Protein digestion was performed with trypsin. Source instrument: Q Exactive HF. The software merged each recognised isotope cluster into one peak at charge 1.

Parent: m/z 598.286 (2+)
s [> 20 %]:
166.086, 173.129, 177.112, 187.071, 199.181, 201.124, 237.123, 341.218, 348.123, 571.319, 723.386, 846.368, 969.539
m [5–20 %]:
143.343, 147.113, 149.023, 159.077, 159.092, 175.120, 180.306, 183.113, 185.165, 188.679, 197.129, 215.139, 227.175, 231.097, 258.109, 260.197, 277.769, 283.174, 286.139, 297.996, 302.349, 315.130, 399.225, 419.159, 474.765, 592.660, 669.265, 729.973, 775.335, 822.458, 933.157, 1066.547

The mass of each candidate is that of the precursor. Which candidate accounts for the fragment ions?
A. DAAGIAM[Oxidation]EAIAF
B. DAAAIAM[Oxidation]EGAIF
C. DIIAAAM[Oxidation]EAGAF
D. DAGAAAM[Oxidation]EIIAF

Answer: A, DAAGIAM[Oxidation]EAIAF.

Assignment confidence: confident
Fragment matches: {"y1": 166.086, "y2": 237.123, "b2": 187.071, "b3": 258.109, "b4": 315.130, "b8": 775.335, "b9": 846.368, "a2": 159.077, "int(AM[Oxidation]E)": 348.123, "int(AM[Oxidation]EA)": 419.159}